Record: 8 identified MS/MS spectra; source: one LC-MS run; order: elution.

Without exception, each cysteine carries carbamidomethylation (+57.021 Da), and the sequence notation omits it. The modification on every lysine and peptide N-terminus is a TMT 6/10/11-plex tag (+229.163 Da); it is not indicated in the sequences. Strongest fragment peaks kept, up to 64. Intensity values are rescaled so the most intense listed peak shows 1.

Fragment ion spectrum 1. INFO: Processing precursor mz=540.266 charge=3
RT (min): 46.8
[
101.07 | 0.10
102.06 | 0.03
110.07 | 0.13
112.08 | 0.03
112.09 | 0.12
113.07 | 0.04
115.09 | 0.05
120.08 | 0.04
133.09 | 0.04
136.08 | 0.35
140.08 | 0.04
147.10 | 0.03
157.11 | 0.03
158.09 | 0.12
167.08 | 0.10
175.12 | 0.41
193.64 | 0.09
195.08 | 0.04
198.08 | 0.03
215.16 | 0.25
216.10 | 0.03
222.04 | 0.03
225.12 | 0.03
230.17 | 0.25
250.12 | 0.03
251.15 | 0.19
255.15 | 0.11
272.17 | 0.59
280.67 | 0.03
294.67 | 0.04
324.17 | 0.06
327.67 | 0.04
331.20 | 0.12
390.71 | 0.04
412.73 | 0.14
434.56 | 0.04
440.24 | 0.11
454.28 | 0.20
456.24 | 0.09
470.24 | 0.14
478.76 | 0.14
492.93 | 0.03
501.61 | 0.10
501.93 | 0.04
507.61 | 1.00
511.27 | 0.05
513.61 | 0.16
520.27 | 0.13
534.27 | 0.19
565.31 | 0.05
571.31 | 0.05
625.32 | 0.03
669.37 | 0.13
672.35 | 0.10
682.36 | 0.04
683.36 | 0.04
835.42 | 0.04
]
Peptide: RDSTYSQLS[Phospho]PR (99%)
Mods: phosphorylation on S9; Organism: Mus musculus; Precursor neutral mass: 1617.776 Da
Fragment ions:
ion	m/z
prec-H3PO4+++	507.61
y2	272.17
y1	175.12
imm. Y	136.08
tag ion	230.17
y4-H3PO4	454.28
b2++	251.15
b7++	534.27
b6++	470.24
y6-H3PO4	669.37
imm. R-NH3	112.09
y1-NH3	158.09
y2-NH3	255.15
b4-NH3	672.35
imm. Q	101.07
b1++	193.64
b3-NH3	571.31
b3++	294.67
b5-NH3	835.42
int SQ	216.10
b9-H3PO4++	625.32
y1-H2O	157.11

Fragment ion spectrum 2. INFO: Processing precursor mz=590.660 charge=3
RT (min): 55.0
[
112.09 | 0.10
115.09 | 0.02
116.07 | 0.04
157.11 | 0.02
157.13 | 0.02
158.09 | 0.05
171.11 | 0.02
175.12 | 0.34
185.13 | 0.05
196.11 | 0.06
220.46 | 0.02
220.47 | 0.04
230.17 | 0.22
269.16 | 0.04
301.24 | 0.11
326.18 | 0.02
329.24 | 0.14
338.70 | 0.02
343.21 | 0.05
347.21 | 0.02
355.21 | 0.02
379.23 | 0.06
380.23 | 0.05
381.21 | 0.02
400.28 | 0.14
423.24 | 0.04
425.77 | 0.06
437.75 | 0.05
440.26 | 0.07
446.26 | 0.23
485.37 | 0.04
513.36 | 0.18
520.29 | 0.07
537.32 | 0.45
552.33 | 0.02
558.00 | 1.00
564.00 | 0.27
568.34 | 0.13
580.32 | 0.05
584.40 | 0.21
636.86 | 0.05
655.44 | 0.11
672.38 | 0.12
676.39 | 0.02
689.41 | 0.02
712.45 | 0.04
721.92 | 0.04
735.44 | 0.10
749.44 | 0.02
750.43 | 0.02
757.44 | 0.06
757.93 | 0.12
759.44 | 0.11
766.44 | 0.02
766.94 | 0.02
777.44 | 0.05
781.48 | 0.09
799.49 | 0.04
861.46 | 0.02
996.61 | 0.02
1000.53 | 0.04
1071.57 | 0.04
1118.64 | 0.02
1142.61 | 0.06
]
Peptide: VALAAGS[Phospho]PTRPPPAR (98%)
Mods: phosphorylation on S7; Organism: Mus musculus; Precursor neutral mass: 1768.958 Da
Fragment ions:
ion	m/z
prec-H3PO4+++	558.00
y5	537.32
y1	175.12
y8++	446.26
tag ion	230.17
b4	584.40
b3	513.36
b2	400.28
b1	329.24
b10-H3PO4++	568.34
y14-H3PO4++	672.38
b5	655.44
a1	301.24
imm. R-NH3	112.09
b7-H3PO4	781.48
y5-NH3	520.29
y4	440.26
y8-NH3++	437.75
y12-H3PO4++	580.32
y7-NH3	777.44
y13-H3PO4++	636.86
y1-NH3	158.09
y3	343.21
int AL	185.13
y4-NH3	423.24
b6	712.45
y5++	269.16
a3	485.37
b14-H3PO4++	749.44
y1-H2O	157.11
int PTR	355.21
int AL-CO	157.13
y3-NH3	326.18
y6-NH3	676.39
y6++	347.21
y6-NH3++	338.70

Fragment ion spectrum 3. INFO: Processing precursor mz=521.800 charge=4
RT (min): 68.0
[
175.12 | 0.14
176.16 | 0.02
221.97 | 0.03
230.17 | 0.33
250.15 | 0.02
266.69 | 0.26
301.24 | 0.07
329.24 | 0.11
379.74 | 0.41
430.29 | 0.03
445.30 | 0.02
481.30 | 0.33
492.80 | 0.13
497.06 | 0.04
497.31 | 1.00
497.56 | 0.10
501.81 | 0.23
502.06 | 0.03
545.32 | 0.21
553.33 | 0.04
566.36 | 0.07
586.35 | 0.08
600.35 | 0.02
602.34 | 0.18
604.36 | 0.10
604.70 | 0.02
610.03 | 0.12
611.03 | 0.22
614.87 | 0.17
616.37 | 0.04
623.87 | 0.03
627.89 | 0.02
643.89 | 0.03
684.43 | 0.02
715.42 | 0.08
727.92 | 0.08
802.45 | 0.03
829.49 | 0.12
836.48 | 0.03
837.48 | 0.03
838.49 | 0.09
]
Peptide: VTDGISKS[Phospho]PEKR (98%)
Mods: phosphorylation on S8; Organism: Mus musculus; Precursor neutral mass: 2083.171 Da
Fragment ions:
ion	m/z
prec-H3PO4++++	497.31
y4++	379.74
tag ion	230.17
y2++	266.69
b3	545.32
b4	602.34
b8-H3PO4++	614.87
y1	175.12
y11-H3PO4++	829.49
b1	329.24
prec-H3PO4++++ isotope	497.56
b5	715.42
b10-H3PO4++	727.92
a1	301.24
b2	430.29
b6	802.45
int SK	445.30

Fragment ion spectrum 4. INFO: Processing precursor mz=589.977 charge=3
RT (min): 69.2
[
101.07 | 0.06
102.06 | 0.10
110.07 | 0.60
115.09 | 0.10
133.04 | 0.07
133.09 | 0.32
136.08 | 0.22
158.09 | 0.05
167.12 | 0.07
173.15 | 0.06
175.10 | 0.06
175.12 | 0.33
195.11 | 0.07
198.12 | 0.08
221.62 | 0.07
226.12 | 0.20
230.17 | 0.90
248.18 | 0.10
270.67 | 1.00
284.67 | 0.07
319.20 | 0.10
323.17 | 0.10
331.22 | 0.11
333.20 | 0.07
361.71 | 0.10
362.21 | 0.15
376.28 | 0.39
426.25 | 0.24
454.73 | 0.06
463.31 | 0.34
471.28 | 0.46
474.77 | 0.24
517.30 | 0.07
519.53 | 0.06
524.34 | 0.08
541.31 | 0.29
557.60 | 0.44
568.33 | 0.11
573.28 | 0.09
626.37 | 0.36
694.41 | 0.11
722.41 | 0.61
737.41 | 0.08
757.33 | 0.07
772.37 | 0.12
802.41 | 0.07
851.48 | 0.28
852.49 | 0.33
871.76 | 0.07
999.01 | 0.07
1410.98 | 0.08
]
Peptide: TAS[Phospho]PPGPPQYSK (99%)
Mods: phosphorylation on S3; Organism: Mus musculus; Precursor neutral mass: 1766.909 Da
Fragment ions:
ion	m/z
tag ion	230.17
b6-H3PO4	722.41
b3-H3PO4	471.28
y1	376.28
y3	626.37
y2	463.31
y5	851.48
y5++	426.25
y6++	474.77
imm. Y	136.08
b1	331.22
b4-H3PO4	568.33
int PPQ	323.17
y4-NH3	737.41
imm. Q	101.07

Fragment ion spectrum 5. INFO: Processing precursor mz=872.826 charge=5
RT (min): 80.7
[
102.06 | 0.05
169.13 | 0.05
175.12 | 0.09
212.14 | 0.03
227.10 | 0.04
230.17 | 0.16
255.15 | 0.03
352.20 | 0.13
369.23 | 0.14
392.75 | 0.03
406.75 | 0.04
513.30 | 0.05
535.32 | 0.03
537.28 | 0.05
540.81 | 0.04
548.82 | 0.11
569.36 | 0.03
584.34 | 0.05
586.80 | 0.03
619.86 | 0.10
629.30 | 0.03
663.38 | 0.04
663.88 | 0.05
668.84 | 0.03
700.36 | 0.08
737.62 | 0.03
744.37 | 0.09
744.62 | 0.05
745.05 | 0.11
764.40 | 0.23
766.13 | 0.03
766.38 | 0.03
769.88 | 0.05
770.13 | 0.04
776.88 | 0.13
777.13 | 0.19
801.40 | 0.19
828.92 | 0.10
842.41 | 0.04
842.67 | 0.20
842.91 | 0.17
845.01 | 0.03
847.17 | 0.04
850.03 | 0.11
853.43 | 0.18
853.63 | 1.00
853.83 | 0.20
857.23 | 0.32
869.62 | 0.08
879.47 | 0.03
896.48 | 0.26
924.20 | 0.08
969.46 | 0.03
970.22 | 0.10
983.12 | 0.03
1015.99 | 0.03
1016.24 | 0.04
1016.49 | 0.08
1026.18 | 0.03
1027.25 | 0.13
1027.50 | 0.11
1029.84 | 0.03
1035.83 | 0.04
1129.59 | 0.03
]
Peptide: TVRPEVNAAASSDEVCDGDREKEEPPS[Phospho]PVETTPPR (90%)
Mods: phosphorylation on S27; Organism: Mus musculus; Precursor neutral mass: 4359.094 Da
Fragment ions:
ion	m/z
y8	896.48
b13++	764.40
tag ion	230.17
y3	369.23
y3-NH3	352.20
b8++	548.82
b14++	828.92
b10++	619.86
y1	175.12
y6	700.36
b17++ isotope	1016.49
imm. E	102.06
b11++ isotope	663.88
b7++	513.30
b9++	584.34
b11++	663.38
b5++	406.75
y11++	629.30
b17++	1015.99
y2-NH3	255.15
b3-NH3	569.36

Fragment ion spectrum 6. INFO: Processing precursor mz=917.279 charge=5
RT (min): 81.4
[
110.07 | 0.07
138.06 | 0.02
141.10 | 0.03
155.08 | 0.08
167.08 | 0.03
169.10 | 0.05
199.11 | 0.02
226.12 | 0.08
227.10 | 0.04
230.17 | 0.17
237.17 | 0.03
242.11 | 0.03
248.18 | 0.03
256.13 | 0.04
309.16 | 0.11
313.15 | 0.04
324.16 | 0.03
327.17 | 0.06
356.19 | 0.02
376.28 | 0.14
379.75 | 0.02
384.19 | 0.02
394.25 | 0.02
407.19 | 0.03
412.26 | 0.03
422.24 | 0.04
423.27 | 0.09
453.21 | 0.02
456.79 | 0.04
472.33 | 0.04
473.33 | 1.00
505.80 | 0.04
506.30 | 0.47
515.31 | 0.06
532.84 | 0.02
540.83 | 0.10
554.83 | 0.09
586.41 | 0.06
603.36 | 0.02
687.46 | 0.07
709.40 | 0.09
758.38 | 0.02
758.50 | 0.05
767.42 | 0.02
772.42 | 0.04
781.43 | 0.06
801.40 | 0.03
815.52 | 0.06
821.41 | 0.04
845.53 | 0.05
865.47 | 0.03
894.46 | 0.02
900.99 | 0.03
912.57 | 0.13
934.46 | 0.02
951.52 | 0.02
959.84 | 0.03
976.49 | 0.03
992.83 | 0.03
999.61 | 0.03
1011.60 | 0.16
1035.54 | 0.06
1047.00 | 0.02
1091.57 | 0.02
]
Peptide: GNKSPS[Phospho]PPPDGSPAATPEIRVNHEPEPASGASPGATIPK (90%)
Mods: phosphorylation on S6; Organism: Mus musculus; Precursor neutral mass: 4581.359 Da
Fragment ions:
ion	m/z
y2	473.33
b6-H3PO4++	506.30
tag ion	230.17
b6-H3PO4	1011.60
y1	376.28
y7	912.57
b10-H3PO4++	709.40
b4++	423.27
b7-H3PO4++	554.83
int PGA	226.12
int PG	155.08
y4	687.46
imm. H	110.07
y3	586.41
int SPAA	327.17
y6	815.52
b12-H3PO4++	781.43
y19-H2O++	1035.54
int PA	169.10
b4	845.53
b3	758.50
int PE	227.10
int SPA	256.13
int GSPA	313.15
y7++	456.79
b12-H2O++	821.41
int GSP	242.11
y2++	237.17
int PPPD	407.19
y8	999.61
int PEP	324.16
int PA-CO	141.10
b15-H3PO4++	900.99
b8-H3PO4++	603.36
b10++	758.38
int TP	199.11
b6-H2O	1091.57
b16-H3PO4++	951.52
int PASGA	384.19
b3++	379.75

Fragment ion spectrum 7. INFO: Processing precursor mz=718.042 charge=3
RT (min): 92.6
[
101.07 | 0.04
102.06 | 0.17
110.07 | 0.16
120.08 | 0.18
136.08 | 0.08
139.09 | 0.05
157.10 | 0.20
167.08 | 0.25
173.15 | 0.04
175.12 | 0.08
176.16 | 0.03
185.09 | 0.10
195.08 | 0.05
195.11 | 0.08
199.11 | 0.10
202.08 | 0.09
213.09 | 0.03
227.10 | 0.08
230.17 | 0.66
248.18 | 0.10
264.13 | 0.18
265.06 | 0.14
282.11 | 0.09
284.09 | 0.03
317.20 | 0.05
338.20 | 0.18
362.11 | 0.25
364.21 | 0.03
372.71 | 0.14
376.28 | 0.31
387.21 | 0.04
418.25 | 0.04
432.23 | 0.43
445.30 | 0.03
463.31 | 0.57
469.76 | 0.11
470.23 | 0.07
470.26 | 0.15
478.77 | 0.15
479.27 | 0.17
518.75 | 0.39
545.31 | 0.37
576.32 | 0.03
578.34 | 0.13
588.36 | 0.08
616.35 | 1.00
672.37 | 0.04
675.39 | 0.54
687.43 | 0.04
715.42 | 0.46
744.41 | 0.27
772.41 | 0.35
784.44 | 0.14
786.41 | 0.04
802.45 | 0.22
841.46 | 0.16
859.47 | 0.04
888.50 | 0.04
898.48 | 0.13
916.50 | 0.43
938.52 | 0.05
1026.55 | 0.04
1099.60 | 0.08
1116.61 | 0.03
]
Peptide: SDLAVSNISPPS[Phospho]PDSK (99%)
Mods: phosphorylation on S12; Precursor neutral mass: 2151.104 Da
Fragment ions:
ion	m/z
b4	616.35
tag ion	230.17
y2	463.31
y4	675.39
b5	715.42
b2	432.23
b7	916.50
y7++	518.75
b3	545.31
y1	376.28
y5-H3PO4	744.41
int PPS[Phospho]	362.11
int SP-H2O	167.08
b6	802.45
int SP-CO	157.10
y4++	338.20
y6-H3PO4	841.46
int PS[Phospho]	265.06
b6-H2O	784.44
y5-H3PO4++	372.71
y3	578.34
b7-H2O	898.48
y7-H3PO4++	469.76
int SP	185.09
int SN	202.08
a4	588.36
int PP	195.11
y6++	470.23
y7-H3PO4	938.52
b1	317.20
a7	888.50
a5	687.43
int PD	213.09
b9	1116.61
y2-H2O	445.30

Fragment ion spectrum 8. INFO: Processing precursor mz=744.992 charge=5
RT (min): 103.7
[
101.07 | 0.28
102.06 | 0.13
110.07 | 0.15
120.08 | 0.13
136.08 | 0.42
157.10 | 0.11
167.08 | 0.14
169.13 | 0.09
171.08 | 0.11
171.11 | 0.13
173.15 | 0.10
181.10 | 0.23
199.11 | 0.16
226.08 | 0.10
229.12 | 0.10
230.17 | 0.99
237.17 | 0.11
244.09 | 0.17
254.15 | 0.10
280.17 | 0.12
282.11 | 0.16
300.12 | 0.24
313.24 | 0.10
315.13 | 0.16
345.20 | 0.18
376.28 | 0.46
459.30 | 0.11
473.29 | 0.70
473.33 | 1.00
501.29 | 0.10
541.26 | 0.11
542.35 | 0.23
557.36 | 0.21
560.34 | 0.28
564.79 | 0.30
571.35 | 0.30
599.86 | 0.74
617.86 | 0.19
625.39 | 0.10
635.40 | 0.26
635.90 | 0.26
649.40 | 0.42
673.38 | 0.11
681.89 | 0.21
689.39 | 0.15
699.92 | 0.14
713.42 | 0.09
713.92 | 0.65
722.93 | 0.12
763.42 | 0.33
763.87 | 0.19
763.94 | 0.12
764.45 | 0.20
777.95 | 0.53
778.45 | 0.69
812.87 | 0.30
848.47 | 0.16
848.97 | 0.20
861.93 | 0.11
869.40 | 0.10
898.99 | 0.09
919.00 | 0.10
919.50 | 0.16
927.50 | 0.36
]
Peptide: DGVSKPVGVEQPSDPTVQDALLDQM[Oxidation]S[Phospho]PK (90%)
Mods: oxidation on M25 and phosphorylation on S26; Organism: Mus musculus; Precursor neutral mass: 3719.924 Da
Fragment ions:
ion	m/z
y2	473.33
tag ion	230.17
b8++	599.86
b5++	473.29
b11++ isotope	778.45
b10++	713.92
b11++	777.95
y1	376.28
b9++	649.40
b14++	927.50
b7++	571.35
imm. Q	101.07
int PSD	300.12
y3-H3PO4	542.35
b1	345.20
b14-NH3++ isotope	919.50
int PSD-H2O	282.11
int QDA	315.13
y4-H3PO4	689.39
imm. E	102.06
int PTVQD	541.26
y2++	237.17
b3	501.29
b14-NH3++	919.00
int PVG	254.15

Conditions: Organism of origin: Mus musculus. Experimental condition: method: TMT labelled, phosphopeptide enrichment, LC-MS/MS. Enzyme used for proteolysis: trypsin. Fragmentation used: HCD.